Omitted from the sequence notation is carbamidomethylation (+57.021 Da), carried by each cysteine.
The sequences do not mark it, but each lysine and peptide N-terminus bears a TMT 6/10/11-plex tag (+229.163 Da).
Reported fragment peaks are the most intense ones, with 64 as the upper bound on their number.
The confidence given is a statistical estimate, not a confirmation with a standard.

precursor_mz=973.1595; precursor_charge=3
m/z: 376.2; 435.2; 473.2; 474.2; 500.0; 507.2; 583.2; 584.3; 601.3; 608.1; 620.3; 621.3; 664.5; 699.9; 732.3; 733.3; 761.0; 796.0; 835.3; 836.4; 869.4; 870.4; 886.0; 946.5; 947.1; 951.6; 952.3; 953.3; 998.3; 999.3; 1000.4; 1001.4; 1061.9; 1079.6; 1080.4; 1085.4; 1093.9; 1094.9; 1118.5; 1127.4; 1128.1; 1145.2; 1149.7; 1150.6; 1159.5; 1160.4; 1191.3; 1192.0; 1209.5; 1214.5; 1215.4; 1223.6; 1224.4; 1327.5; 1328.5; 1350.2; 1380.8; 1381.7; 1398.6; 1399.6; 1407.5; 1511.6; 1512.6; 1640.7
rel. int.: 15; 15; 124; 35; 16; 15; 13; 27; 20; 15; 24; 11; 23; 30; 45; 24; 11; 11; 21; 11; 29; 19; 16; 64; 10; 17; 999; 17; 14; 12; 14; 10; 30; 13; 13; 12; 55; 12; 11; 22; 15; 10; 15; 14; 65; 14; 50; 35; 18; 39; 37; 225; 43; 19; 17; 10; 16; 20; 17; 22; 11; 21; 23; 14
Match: NYISQYSEIAIQMM(+15.99)MHMQPK, probability 0.60; else NYISQYSEIAIQM(+15.99)MMHMQPK, probability 0.25; else NYISQYSEIAIQMMM(+15.99)HMQPK, probability 0.15
Protein: Prosaposin (PSAP, P07602); Position in protein: 243-262; Species: Homo sapiens; Neutral mass: 2916.457 Da
Annotation (top candidate): 473.2 -> y2, 601.3 -> y3, 732.3 -> y4, 869.4 -> y5, 620.3 -> b3, 835.3 -> b5, 1214.5 -> b8, 699.9 -> b10 2+, 1511.6 -> b11, 1093.9 -> b16 2+, 1159.5 -> b17 2+, 1223.6 -> b18 2+, 584.3 -> y3-NH3, 952.3 -> y14-NH3 2+, 474.2 -> y2 iso1, 621.3 -> b3 iso1, 733.3 -> y4 iso1, 836.4 -> b5 iso1, 870.4 -> y5 iso1, 1215.4 -> b8 iso1, 1512.6 -> b11 iso1

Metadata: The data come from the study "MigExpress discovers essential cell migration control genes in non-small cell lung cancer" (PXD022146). This one is from Homo sapiens. Conditions of this sample: material: cultured cells (cell lysate); medium: RPMI with 10% FBS. Protease for the digest: trypsin. The instrument was Orbitrap Fusion Lumos, and the fragmentation method was CID. MS2 resolution: low (0.5 m/z tolerance).